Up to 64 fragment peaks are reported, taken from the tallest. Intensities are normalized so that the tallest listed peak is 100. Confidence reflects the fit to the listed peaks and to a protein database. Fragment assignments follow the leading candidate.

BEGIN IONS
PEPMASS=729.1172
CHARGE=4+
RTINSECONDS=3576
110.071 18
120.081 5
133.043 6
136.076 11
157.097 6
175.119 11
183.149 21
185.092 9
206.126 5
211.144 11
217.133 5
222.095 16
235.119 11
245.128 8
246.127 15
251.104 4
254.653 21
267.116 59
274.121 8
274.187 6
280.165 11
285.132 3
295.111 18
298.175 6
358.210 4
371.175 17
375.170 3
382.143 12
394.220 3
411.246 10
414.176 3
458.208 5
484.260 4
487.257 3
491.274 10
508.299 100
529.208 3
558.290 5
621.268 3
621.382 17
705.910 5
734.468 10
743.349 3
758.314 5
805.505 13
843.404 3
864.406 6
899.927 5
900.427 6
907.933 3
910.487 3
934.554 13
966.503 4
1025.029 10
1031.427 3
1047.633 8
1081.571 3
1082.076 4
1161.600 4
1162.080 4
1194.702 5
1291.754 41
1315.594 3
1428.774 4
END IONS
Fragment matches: 110.071 [imm(H)]; 120.081 [imm(F)]; 133.043 [imm(C(cam))]; 136.076 [imm(Y)]; 157.097 [int(SP-CO)]; 175.119 [y1]; 183.149 [int(PL-CO)]; 185.092 [int(SP)]; 206.126 [y3++]; 211.144 [int(PL)]; 217.133 [int(PF-CO)]; 235.119 [int(HP)]; 245.128 [int(PF)]; 246.127 [int(LC(+57.02)-CO)]; 251.104 [int(YS)]; 254.653 [y4++]; 267.116 [a2]; 274.121 [int(LC(+57.02))]; 274.187 [y2]; 280.165 [int(SPL-H2O)]; 285.132 [int(FH)]; 295.111 [b2]; 298.175 [int(SPL)]; 358.210 [int(PFI)]; 371.175 [int(PLC(+57.02))]; 375.170 [int(C(+57.02)LT)]; 382.143 [b3]; 394.220 [y3-NH3]; 411.246 [y3]; 414.176 [int(EFH)]; 458.208 [int(SPLC(+57.02))]; 484.260 [int(PLC(+57.02)L)]; 487.257 [int(PFIE)]; 491.274 [y4-NH3]; 508.299 [y4]; 529.208 [int(DEFH)]; 558.290 [int(PFIEA)]; 621.382 [y5]; 705.910 [y12-H2O++]; 734.468 [y6]; 805.505 [y7]; 910.487 [y15++]; 934.554 [y8]; 1025.029 [y17++]; 1047.633 [y9]; 1081.571 [y18++]; 1082.076 [y18++ isotope]; 1161.600 [y19++]; 1194.702 [y10]; 1291.754 [y11]
Possible peptides:
- MYSPLC(+57.02)LTQDEFHPFIEALLPHVR: high, 99%
Error: +1.5 ppm
Explained intensity: 90%

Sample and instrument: Fragmentation: HCD. Material: synthetic peptides.